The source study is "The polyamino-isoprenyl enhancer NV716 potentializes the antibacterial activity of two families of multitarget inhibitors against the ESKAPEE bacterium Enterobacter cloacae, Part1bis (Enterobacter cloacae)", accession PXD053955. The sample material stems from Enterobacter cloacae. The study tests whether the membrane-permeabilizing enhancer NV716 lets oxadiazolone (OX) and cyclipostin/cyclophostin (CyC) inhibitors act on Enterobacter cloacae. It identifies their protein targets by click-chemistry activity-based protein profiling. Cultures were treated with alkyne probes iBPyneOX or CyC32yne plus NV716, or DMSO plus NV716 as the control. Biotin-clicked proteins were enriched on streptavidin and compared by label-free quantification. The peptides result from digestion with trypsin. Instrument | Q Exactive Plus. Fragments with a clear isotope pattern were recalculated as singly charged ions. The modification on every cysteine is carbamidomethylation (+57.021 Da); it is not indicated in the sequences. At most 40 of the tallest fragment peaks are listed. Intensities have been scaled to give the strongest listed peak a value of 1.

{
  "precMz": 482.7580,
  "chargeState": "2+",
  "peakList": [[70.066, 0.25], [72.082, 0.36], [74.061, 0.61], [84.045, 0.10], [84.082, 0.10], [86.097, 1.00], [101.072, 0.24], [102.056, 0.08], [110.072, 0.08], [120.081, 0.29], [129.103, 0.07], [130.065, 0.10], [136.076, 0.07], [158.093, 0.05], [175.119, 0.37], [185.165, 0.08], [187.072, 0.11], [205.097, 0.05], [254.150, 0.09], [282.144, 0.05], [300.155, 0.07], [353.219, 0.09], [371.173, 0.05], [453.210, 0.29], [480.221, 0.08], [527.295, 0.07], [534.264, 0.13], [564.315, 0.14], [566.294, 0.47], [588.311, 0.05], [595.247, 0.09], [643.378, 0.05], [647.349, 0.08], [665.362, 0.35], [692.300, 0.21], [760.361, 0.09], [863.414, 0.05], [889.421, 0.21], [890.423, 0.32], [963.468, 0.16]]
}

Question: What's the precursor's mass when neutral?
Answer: Neutral mass: 963.501 Da; formula: (m/z − 1.00728) × 2.

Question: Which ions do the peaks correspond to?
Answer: 72.08 [Imm-V], 84.05 [Imm-E-H2O], 86.10 [Imm-L/I], 102.06 [a1+], 136.08 [Imm-Y], 158.09 [y1-NH3+], 175.12 [y1+], 187.07 [b2+], 282.14 [b3-H2O+], 300.16 [b3+], 453.21 [y3+], 566.29 [y4+], 647.35 [y5-H2O+], 665.36 [y5+]

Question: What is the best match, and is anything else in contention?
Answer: EGIVLYDR
Confidence in the match: very strong

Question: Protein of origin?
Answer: Autoinducer-2 kinase (lsrK, A0AB37VG24), residues 84 to 91 (not unique: other genes encoding it, 1).

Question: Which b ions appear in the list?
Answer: b2 and b3.

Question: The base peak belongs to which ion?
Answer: What appears at m/z 86.097 is Imm-L/I, namely the immonium ion of leucine or isoleucine.

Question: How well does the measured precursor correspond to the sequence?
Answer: The calculated m/z comes out at 482.7585, for an error of -1.1 ppm.